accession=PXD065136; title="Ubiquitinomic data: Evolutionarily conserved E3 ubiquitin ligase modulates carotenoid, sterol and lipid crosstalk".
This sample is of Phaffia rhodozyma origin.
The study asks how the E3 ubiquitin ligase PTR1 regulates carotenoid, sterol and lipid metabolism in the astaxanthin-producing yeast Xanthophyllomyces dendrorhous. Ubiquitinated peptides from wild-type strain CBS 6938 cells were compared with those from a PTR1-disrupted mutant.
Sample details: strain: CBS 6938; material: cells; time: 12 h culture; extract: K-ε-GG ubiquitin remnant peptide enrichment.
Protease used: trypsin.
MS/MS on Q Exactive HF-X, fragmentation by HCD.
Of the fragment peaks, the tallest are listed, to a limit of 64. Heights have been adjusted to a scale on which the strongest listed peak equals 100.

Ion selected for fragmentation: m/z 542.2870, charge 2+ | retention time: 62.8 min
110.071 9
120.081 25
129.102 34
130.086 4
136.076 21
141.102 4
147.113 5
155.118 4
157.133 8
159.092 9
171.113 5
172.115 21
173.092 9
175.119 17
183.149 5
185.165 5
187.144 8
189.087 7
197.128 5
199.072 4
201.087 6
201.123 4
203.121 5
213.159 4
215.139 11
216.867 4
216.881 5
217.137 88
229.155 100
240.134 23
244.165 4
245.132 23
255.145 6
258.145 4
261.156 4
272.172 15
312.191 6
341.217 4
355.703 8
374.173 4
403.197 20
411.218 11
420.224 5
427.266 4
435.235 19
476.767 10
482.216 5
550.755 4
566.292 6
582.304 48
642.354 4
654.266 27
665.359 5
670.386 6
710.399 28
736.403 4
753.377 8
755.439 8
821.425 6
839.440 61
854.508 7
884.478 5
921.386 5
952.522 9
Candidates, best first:
1. MIEKFYPR (confident)
Mods: none
Chemical formula: C51H78N12O12S
Theoretical neutral mass: 1082.5583 Da
Intensity explained: 51%
Bonds covered: 7 of 7
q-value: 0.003
Source protein: 40s ribosomal protein s17 (A0A0F7SNK2)
Position in protein: 72-79
Taxon: Phaffia rhodozyma
Peptide ends: one end was not made by the enzyme
Residues the ladder does not order: none
Explained peaks:
110.071 9 none
120.081 25 F immonium
129.102 34 none
130.086 4 none
136.076 21 Y immonium
141.102 4 none
147.113 5 none
155.118 4 none
157.133 8 none
159.092 9 none
171.113 5 none
172.115 21 none
173.092 9 none
175.119 17 y(1)+
183.149 5 none
185.165 5 none
187.144 8 none
189.087 7 none
197.128 5 none
199.072 4 none
201.087 6 none
201.123 4 none
203.121 5 none
213.159 4 none
215.139 11 none
216.867 4 none
216.881 5 none
217.137 88 a(2)+
229.155 100 none
240.134 23 internal-EK-H2O
244.165 4 none
245.132 23 b(2)+
255.145 6 y(2)-NH3+
258.145 4 internal-EK
261.156 4 none
272.172 15 y(2)+
312.191 6 none
341.217 4 none
355.703 8 y(5)++
374.173 4 b(3)+
403.197 20 none
411.218 11 y(6)-H2O++
420.224 5 y(6)++
427.266 4 none
435.235 19 y(3)+
476.767 10 y(7)++
482.216 5 none
550.755 4 none
566.292 6 none
582.304 48 y(4)+
642.354 4 none
654.266 27 none
665.359 5 none
670.386 6 none
710.399 28 y(5)+
736.403 4 none
753.377 8 none
755.439 8 none
821.425 6 y(6)-H2O+
839.440 61 y(6)+
854.508 7 none
884.478 5 none
921.386 5 none
952.522 9 y(7)+